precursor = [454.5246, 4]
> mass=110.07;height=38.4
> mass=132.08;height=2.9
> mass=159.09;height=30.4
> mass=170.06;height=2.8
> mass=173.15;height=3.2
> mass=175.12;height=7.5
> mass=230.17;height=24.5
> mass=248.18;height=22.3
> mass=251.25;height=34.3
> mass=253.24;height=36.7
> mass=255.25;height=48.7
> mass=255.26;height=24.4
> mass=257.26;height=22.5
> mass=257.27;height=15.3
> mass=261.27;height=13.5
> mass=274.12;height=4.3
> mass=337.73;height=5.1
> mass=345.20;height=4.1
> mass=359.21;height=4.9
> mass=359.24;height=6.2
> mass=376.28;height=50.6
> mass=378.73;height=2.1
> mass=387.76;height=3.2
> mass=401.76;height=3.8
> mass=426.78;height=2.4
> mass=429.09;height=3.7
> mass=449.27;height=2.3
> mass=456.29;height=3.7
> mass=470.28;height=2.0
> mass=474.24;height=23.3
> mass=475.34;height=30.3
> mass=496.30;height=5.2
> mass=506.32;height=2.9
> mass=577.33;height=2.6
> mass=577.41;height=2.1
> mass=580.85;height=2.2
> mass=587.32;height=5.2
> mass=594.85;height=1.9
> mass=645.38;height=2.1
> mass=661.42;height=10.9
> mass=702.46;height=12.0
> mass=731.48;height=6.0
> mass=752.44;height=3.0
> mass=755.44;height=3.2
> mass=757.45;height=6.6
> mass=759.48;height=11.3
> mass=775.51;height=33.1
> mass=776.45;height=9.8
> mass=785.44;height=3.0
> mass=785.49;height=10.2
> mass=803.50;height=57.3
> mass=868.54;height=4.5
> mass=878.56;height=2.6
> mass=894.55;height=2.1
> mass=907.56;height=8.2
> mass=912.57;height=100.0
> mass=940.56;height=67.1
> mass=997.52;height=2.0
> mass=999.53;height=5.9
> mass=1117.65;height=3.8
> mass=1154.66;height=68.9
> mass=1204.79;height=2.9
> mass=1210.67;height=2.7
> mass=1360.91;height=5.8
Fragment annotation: 376.28: y1, 475.34: y2, 661.42: y3, 776.45: y4, 345.20: b1, 702.46: b2, 803.50: b3, 940.56: b4, 1154.66: b6, 785.49: b3-H2O, 775.51: a3, 912.57: a4, 110.07: imm. H, 159.09: imm. W, 230.17: cleaved tag
Top hit: [TMT6plex]-DK[TMT6plex]THVDWVK[TMT6plex]
Confidence: 0.99
PTMs: a TMT 6/10/11-plex tag on the N-terminus, a TMT 6/10/11-plex tag on K2 and a TMT 6/10/11-plex tag on K9
Molecular formula: C75[13C]12H138N17[15N]3O21
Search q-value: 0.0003
From protein: Adenylyl cyclase-associated protein (A0A3Q2D8C3)
Protein's organism: Cyprinodon variegatus
Residues whose order the peaks leave open: none

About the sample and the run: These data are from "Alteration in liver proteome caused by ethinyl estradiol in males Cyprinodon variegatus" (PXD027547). The sample was taken from Cyprinodon variegatus. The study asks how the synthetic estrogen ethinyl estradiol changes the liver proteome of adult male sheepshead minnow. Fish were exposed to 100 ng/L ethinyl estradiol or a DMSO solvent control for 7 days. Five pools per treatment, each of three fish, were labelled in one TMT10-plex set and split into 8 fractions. The sample: run type: fraction series; material: liver; sex: male; TMT mix: 5 ethinyl estradiol 100 ng/L pools and 5 solvent control (DMSO) pools; time: 7 days exposure. The peptides come from proteins digested with trypsin. The mass spectrometer used for acquisition was LTQ Orbitrap Elite.